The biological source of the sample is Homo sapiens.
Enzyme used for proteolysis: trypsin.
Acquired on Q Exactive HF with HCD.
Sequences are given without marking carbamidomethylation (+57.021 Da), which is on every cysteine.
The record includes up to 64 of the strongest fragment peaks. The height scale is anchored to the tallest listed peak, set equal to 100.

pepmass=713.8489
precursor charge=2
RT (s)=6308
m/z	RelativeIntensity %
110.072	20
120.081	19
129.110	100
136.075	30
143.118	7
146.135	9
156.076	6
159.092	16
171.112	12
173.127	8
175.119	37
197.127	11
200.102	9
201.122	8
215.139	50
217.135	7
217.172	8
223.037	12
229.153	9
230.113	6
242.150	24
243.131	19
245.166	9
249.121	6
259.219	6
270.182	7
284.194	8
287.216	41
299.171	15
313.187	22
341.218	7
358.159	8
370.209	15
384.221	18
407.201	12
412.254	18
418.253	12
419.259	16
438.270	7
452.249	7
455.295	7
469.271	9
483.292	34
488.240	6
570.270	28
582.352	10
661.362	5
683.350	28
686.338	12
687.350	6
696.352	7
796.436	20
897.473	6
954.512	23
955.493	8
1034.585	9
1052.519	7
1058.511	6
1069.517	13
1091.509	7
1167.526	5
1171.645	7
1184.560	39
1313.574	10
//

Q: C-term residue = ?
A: That is arginine (R).

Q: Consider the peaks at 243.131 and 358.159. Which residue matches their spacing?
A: Spacing 115.028 -> aspartate (D), residue mass 115.027.

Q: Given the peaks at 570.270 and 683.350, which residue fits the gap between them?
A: Spacing 113.080 -> leucine or isoleucine (L/I), residue mass 113.084.

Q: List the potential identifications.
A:
  LEDDGTLLYTMR (firm, 99%)

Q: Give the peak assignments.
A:
136.075: imm Y
175.119: y1
215.139: a2
243.131: b2
358.159: b3
407.201: y3
570.270: y4
683.350: y5
796.436: y6
897.473: y7
954.512: y8
1052.519: y9-NH3
1069.517: y9
1167.526: y10-NH3
1184.560: y10

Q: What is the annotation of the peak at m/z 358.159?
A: For m/z 358.159, the assignment is b3: the first 3 residues (LED), charge 1+.